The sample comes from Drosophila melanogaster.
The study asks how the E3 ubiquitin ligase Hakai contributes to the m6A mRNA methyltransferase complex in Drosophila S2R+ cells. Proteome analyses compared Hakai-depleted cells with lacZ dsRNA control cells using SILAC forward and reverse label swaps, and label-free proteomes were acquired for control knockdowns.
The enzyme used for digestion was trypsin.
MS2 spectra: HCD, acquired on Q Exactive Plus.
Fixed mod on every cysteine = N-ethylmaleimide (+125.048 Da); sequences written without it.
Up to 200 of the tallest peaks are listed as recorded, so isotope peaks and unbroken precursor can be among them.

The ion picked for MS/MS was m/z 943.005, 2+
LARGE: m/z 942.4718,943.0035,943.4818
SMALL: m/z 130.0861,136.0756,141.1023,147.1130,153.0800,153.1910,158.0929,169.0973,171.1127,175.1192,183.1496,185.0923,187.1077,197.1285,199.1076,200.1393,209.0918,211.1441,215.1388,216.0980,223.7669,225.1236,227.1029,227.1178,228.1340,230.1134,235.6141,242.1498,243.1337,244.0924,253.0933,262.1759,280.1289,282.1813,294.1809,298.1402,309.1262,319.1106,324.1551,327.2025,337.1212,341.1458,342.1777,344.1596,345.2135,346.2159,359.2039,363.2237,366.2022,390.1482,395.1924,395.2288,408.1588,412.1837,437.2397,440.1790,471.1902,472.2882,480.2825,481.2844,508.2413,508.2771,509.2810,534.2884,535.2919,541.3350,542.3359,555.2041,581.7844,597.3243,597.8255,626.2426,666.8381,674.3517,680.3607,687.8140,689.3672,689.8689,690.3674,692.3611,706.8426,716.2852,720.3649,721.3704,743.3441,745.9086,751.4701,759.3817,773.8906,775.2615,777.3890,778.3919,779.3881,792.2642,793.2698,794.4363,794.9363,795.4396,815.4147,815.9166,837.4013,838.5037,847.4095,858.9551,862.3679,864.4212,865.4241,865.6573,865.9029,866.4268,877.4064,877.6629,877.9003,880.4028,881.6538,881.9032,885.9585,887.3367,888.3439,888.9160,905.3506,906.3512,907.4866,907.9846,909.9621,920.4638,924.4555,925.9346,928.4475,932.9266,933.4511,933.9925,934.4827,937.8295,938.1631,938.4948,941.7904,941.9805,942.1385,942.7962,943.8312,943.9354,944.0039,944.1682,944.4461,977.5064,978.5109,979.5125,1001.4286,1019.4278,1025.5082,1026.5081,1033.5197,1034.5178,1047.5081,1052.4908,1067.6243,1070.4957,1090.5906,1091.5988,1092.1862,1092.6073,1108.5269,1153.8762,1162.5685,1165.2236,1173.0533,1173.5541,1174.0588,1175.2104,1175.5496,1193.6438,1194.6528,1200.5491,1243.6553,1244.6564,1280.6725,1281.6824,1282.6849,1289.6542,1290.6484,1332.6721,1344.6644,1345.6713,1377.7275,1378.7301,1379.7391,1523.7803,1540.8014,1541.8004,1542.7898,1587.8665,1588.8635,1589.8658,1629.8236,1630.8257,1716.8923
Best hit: APEPLPSPEESPLPVPTK
ID confidence: 0.99
Close rivals: none found
PTMs: none; Elemental formula: C86H137N19O28; Intensity explained: 35%; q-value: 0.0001; Protein: Rab3 GTPase-activating protein non-catalytic subunit (Rab3-GAP, Q9VKB9); Taxon: Drosophila melanogaster; Measured neutral mass: 1883.995 Da; Stretches of unproven order: P8-E10, P12-L13, P14-V15, P16-T17
Marked peaks:
147.11  y1
345.21  y3
541.34  y5
751.47  y7
838.50  y8
1193.64  y11
597.32  y11++
1280.67  y12
1377.73  y13
689.37  y13++
745.91  y14++
1587.87  y15
794.44  y15++
1716.89  y16
858.96  y16++
907.49  y17++
169.10  b2
298.14  b3
395.19  b4
508.28  b5
692.36  b7
1047.51  b10
1344.66  b13
1540.80  b15
130.09  y1-NH3
327.20  y3-H2O
680.36  y13-H2O++
280.13  b3-H2O
674.35  b7-H2O
141.10  a2
480.28  a5
933.99  p-H2O++
934.48  p-NH3++
943.00  p++
171.11  internal PT-CO
183.15  internal PL-CO
185.09  internal PS
197.13  internal PV
199.11  internal PT
209.09  internal PE-H2O
211.14  internal PL
227.10  internal PE
294.18  internal PVP
324.16  internal PEP
395.23  internal PLPS
437.24  internal PEPL
346.22  y3 13C
481.28  a5 13C
509.28  b5 13C
542.34  y5 13C
597.83  y11++ 13C
689.87  y13++ 13C
690.37  y13++ 13C2
794.94  y15++ 13C
795.44  y15++ 13C2
907.98  y17++ 13C
1194.65  y11 13C
1281.68  y12 13C
1282.68  y12 13C2
1345.67  b13 13C
1378.73  y13 13C
1379.74  y13 13C2
1541.80  b15 13C
1588.86  y15 13C
1589.87  y15 13C2